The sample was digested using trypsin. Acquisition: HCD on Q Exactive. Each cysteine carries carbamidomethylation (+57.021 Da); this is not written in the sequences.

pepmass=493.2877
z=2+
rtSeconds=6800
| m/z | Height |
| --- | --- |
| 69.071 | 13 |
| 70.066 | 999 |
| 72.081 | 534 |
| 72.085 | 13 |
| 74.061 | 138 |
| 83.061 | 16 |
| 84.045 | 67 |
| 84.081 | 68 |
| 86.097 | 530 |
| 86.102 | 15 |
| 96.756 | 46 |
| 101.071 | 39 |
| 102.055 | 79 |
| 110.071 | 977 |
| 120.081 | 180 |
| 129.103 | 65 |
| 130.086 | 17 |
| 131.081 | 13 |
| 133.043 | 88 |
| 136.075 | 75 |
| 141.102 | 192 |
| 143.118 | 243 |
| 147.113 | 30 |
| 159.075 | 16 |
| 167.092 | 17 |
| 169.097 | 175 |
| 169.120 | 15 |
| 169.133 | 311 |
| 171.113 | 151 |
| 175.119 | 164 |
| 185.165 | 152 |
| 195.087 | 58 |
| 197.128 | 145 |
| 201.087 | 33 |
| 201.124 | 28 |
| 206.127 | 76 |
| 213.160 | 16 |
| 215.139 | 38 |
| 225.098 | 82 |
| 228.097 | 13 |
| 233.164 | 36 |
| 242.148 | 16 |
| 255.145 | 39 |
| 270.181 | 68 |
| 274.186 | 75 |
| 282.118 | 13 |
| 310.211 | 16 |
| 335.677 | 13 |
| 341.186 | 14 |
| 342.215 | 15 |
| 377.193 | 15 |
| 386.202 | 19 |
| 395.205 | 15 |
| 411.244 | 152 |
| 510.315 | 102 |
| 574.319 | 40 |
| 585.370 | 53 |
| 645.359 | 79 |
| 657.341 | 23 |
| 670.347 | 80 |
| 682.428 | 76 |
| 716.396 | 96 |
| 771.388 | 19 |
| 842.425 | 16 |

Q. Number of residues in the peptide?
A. Length: 10 residues.

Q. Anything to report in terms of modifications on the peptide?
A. No, there is none to report.

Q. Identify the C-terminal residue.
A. Residue: lysine (K).

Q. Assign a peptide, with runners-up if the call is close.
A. GIVAAADQLK (0.99)

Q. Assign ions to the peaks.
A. imm V 72.081 | imm Q-NH3 84.045 | imm K-NH3 84.081 | imm L/I 86.097 | imm Q 101.071 | y1-H2O 129.103 | y1-NH3 130.086 | a2 143.118 | y1 147.113 | b2 171.113 | internal VAA 242.148 | b3 270.181 | y5 574.319 | y6 645.359 | y7 716.396
Probably mixed in: APVIFSHSSAEATCVHVR/4 at m/z 492.75, with b2 169.097 | y1 175.119 | y2 274.186 | y3 411.244 | y4 510.315 | y5 670.347 | y6 771.388 | y7 842.425